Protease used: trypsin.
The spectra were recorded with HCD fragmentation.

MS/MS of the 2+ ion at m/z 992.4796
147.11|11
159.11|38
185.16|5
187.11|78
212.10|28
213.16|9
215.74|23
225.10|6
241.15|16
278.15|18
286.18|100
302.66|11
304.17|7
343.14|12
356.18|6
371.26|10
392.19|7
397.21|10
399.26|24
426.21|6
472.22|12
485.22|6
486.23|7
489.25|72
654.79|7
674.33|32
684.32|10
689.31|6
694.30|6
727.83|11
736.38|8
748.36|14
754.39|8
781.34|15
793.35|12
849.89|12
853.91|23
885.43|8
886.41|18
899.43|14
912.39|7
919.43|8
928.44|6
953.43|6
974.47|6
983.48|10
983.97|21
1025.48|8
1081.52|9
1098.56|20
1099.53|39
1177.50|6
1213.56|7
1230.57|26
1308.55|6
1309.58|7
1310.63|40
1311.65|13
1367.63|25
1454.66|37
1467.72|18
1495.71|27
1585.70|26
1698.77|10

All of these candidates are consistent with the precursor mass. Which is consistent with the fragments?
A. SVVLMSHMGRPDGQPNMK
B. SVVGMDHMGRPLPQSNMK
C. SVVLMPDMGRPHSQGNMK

A - SVVLMSHMGRPDGQPNMK. b and y ions matched: 26 for A, 10 for B and 15 for C.

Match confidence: 0.99
Annotation:
* 147.11 = y1
* 159.11 = a2
* 185.16 = VL-CO internal
* 187.11 = b2
* 212.10 = PN internal
* 213.16 = VL internal
* 225.10 = SH internal
* 278.15 = y2
* 286.18 = b3
* 343.14 = PNM internal
* 371.26 = a4
* 392.19 = y3
* 399.26 = b4
* 426.21 = GRPD internal
* 472.22 = y4-NH3
* 489.25 = y4
* 674.33 = y6
* 684.32 = y12++
* 727.83 = y13++
* 736.38 = b7-H2O
* 748.36 = b14++
* 754.39 = b7
* 793.35 = y14++
* 849.89 = y15++
* 853.91 = b16++
* 885.43 = b8
* 886.41 = y8
* 899.43 = y16++
* 919.43 = b17++
* 983.48 = precursor-H2O++
* 983.97 = precursor-NH3++
* 1025.48 = y9-NH3
* 1098.56 = b10
* 1099.53 = y10
* 1230.57 = y11
* 1310.63 = b12
* 1454.66 = y13
* 1467.72 = a14
* 1495.71 = b14
* 1585.70 = y14